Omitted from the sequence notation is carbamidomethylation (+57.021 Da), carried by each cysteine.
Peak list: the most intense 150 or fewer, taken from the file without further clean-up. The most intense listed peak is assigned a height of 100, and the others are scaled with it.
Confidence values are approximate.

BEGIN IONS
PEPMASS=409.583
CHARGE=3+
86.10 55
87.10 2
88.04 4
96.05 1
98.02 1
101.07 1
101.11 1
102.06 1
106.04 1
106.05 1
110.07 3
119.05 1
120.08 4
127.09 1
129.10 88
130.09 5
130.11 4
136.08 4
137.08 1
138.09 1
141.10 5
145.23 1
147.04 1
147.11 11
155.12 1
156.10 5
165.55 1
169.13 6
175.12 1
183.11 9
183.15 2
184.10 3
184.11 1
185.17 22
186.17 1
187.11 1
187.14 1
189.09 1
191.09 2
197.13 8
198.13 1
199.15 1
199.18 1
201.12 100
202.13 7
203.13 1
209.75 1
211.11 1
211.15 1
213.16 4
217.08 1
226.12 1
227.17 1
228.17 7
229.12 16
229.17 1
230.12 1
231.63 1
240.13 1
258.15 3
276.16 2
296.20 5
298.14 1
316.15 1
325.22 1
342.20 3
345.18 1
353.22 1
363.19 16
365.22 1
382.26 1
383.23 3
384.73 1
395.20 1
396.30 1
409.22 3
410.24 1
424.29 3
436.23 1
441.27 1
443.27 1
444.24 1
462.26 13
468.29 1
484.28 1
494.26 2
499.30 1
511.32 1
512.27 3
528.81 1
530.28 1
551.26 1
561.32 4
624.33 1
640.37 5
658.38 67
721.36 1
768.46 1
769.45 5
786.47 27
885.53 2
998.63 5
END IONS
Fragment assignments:
y1 147.11
y2 276.16
y3 363.19
y4 462.26
y4^2 231.63
y5 561.32
y6 658.38
y7 786.47
y8^2 443.27
y9 998.63
b2 229.12
b3 342.20
b4 441.27
y1-H2O 129.10
y1-NH3 130.09
y2-H2O 258.15
y3-H2O 345.18
y4-H2O 444.24
y6-H2O 640.37
y7-H2O 768.46
y7-NH3 769.45
y7-H2O^2 384.73
b2-H2O 211.11
a1 88.04
a2 201.12
int. PV-CO 169.13
int. LV-CO 185.17
int. VS 187.11
int. SE-CO 189.09
int. PV 197.13
int. VV 199.15
int. LL-CO 199.18
int. LV 213.16
int. SE 217.08
int. LL 227.17
int. VK 228.17
int. PVV 296.20
int. VSE-H2O 298.14
int. VSE 316.15
int. VKP 325.22
int. PVVS 383.23
int. VKPV 424.29
int. PVVSE 512.27
L/I immonium 86.10
K immonium 101.11
E immonium 102.06
L/I immonium iso1 87.10
y1-H2O iso1 130.11
int. LV-CO iso1 186.17
int. PV iso1 198.13
a2 iso1 202.13
a2 iso2 203.13
int. VK iso1 229.17
b2 iso1 230.12
Interpretation: DLLVKPVVSEK
ID confidence: almost certain, 99%
Lower-ranked matches: none
PTMs: none
Chemical formula: C56H99N13O17
Monoisotopic mass: 1225.7282 Da
Intensity explained: 88%
Cleavages seen: 9 of 10
From protein: Large ribosomal subunit protein uL23 (rplW, A0ABY3Z422)
Location: 16-26
Organism: Streptomyces rimosus
Neutral mass: 1225.727 Da
Residues whose order the peaks leave open: D1-L2

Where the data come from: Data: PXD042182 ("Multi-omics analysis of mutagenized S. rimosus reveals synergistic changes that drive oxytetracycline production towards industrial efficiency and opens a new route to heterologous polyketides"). Species sampled: Streptomyces rimosus subsp. rimosus. Sample conditions: material: cells. The peptides come from proteins digested with trypsin. What were the spectra measured on? Q Exactive HF. Multiply charged fragments may be listed at their singly charged m/z, since the data were charge-deconvoluted.